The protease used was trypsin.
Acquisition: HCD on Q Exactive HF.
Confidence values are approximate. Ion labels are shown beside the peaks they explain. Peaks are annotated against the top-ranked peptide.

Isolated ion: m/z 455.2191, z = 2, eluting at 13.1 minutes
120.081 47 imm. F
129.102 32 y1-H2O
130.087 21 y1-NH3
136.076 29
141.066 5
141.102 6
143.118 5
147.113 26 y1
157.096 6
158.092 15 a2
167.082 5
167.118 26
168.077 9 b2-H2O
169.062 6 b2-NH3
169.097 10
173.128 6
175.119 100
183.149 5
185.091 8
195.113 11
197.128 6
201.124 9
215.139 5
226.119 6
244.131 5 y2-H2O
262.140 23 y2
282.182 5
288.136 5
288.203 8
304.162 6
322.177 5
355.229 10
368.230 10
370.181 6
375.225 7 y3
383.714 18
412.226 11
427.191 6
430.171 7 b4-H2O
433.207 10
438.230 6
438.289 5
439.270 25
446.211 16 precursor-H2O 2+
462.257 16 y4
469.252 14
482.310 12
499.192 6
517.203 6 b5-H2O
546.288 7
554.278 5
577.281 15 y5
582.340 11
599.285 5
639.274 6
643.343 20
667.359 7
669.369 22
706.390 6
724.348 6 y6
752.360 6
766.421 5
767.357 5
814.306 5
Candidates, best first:
1. QGFDSIDK, probability 99%
Mods: none | Formula: C39H60N10O15 | Explained intensity: 33% | Bonds covered: 6 of 7 | Precursor neutral mass: 908.424 Da